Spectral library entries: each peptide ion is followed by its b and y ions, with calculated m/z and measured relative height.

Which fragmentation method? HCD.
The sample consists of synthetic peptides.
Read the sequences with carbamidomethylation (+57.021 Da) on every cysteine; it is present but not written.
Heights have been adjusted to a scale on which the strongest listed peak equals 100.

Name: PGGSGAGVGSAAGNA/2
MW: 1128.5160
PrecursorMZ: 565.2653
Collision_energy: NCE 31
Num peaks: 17
155.08 5 b2
204.10 44 y2
212.10 11 b3
261.12 28 y3
299.14 23 b4
332.16 19 y4
356.16 14 b5
403.19 8 y5
427.19 41 b6
484.22 24 b7
547.25 26 y7
583.28 100 b8
640.30 17 b9
727.34 25 b10
798.37 69 b11
869.41 36 b12
926.43 36 b13

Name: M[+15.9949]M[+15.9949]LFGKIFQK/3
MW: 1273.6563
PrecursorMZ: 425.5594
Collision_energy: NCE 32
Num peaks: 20
147.11 37 y1
211.62 2 y3²⁺
268.17 14 y4²⁺
275.17 22 y2
295.08 27 b2
332.21 10 y5²⁺
360.72 17 y6²⁺
370.68 1 b6²⁺
408.16 11 b3
422.24 100 y3
434.26 79 y7²⁺
490.80 21 y8²⁺
535.32 51 y4
555.23 3 b4
564.32 6 y9²⁺
612.25 3 b5
663.42 5 y5
720.44 26 y6
740.35 2 b6
867.51 11 y7

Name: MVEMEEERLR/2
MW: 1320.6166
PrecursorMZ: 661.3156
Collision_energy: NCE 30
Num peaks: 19
175.12 82 y1
231.12 59 b2
288.20 22 y2
351.70 18 y5²⁺
360.16 59 b3
444.30 36 y3
481.74 100 y7²⁺
491.20 8 b4
546.26 46 y8²⁺
573.35 27 y4
595.80 30 y9²⁺
620.24 10 b5
702.39 16 y5
749.28 8 b6
878.33 8 b7
962.47 16 y7
1034.43 22 b8
1091.52 30 y8
1147.51 21 b9

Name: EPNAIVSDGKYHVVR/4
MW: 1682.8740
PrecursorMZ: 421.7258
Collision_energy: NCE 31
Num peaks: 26
175.12 17 y1
187.13 2 y3²⁺
255.66 4 y4²⁺
274.19 16 y2
286.84 12 y7³⁺
325.18 2 y8³⁺
337.19 8 y5²⁺
341.15 2 b3
354.19 15 y9³⁺
373.26 18 y3
387.21 12 y10³⁺
401.24 6 y6²⁺
412.18 9 b4
424.91 1 y11³⁺
429.75 53 y7²⁺
487.26 31 y8²⁺
510.31 24 y4
525.27 5 b5
530.78 100 y9²⁺
580.31 41 y10²⁺
636.86 4 y11²⁺
673.38 26 y5
801.47 1 y6
858.49 4 y7
973.52 2 y8
1060.55 3 y9

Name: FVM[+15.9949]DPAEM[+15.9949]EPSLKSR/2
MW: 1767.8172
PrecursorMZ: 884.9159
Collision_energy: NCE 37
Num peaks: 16
175.12 16 y1
247.14 38 b2
262.15 21 y2
390.25 13 y3
394.18 14 b3
503.33 2 y4
509.21 5 b4
546.77 2 y9²⁺
590.36 3 y5
630.82 32 y11²⁺
687.41 100 y6
816.46 25 y7
963.49 14 y8
1092.54 11 y9
1163.57 5 y10
1260.63 24 y11

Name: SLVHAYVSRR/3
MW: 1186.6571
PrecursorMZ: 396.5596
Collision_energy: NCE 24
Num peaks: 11
175.12 3 y1
201.12 17 b2
300.19 1 b3
340.70 2 y5²⁺
376.21 15 y6²⁺
437.25 1 b4
444.74 63 y7²⁺
494.28 100 y8²⁺
550.82 4 y9²⁺
680.38 1 y5
751.42 2 y6

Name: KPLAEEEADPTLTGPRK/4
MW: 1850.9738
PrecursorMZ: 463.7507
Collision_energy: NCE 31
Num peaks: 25
147.11 2 y1
226.15 8 b2
279.67 2 y5²⁺
290.51 8 y8³⁺
336.21 2 y6²⁺
339.24 11 b3
386.74 6 y7²⁺
399.21 1 b7²⁺
400.27 3 y3
410.28 23 b4
435.26 100 y8²⁺
457.29 16 y4
492.78 15 y9²⁺
528.30 17 y10²⁺
539.32 27 b5
558.34 32 y5
592.82 7 y11²⁺
657.34 3 y12²⁺
668.36 19 b6
671.42 18 y6
772.47 13 y7
797.40 10 b7
868.44 1 b8
869.52 12 y8
984.55 2 y9

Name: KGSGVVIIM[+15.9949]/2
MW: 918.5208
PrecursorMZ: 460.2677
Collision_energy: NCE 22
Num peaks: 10
166.05 100 y1
279.14 51 y2
321.20 3 b7²⁺
377.74 3 b8²⁺
392.22 9 y3
429.25 9 b5
491.29 6 y4
528.31 16 b6
641.40 64 b7
754.48 99 b8